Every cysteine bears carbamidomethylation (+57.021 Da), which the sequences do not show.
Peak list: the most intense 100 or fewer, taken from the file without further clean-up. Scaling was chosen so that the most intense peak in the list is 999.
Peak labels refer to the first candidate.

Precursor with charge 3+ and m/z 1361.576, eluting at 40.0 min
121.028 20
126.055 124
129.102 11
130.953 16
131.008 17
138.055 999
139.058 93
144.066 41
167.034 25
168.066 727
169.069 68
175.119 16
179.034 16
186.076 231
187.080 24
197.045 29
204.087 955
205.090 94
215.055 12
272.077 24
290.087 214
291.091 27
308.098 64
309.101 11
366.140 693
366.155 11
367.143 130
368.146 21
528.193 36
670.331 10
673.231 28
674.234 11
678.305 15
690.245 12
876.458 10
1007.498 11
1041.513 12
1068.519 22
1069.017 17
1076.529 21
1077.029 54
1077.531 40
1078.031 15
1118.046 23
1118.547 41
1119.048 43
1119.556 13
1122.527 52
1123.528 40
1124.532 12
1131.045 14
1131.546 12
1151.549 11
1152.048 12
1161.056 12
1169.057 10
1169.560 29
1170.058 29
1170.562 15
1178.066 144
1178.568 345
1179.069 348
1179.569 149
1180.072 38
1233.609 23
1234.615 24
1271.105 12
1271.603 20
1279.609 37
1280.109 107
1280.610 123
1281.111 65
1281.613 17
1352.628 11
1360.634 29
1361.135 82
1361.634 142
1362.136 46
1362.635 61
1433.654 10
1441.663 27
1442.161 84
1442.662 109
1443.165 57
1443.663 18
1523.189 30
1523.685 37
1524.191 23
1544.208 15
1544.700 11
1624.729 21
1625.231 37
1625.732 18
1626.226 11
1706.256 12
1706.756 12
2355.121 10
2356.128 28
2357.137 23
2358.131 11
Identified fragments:
- HexNAc fragment, 138.055
- HexNAc, 204.087
- HexNAc-2H2O, 168.066
- HexHexNAc, 366.140
- Y1^2 13C2, 1179.069
- Y1^2 13C, 1178.568
- HexNAc-H2O, 186.076
- NeuGc-H2O, 290.087
- Y1^2 13C3, 1179.569
- Y1^2, 1178.066
- HexHexNAc 13C, 367.143
- Y2^2 13C2, 1280.610
- Y4^2 13C2, 1442.662
- Y2^2 13C, 1280.109
- HexNAc 13C, 205.090
- HexNAc fragment 13C, 139.058
- Y4^2 13C, 1442.161
- HexNAc-2H2O 13C, 169.069
- Y2^2 13C3, 1281.111
- NeuGc, 308.098
- Y4^2 13C3, 1443.165
- Y0^2 13C, 1077.029
- b11, 1122.527
- HexNAc fragment, 144.066
- Y0^2 13C2, 1077.531
- b11 13C, 1123.528
- Y2^2, 1279.609
- Hex2HexNAc, 528.193
- Y1 13C, 2356.128
- NeuGc-H2O 13C, 291.091
- Y4^2, 1441.663
- HexNAc-H2O 13C, 187.080
- Y1 13C2, 2357.137
- Y0^2, 1076.529
- HexHexNAc 13C2, 368.146
- y1, 175.119
- Y0^2 13C3, 1078.031
- b11 13C2, 1124.532
- b10, 1007.498
- NeuGc 13C, 309.101
- Y1 13C3, 2358.131
- b9, 876.458
- Y1, 2355.121
Peptide: YKGTAGNALMDGASQLVGEN[Glycan:HexNAc4Hex5NeuGc1]R isolated at M+1 (90%)
Calculated monoisotopic mass: 4080.7098 Da | Matched intensity: 81% | Bonds covered: 4 of 20 | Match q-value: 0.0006 | Species: Mus musculus | Observed mass: 4081.706 Da (M+1 peak)

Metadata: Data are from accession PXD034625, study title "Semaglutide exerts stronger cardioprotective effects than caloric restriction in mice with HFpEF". Derived from Mus musculus. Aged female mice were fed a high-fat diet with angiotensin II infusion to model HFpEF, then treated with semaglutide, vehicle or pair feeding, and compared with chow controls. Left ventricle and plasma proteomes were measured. Conditions of this sample: material: blood plasma. Digestion was done with trypsin. Precursors were fragmented using HCD.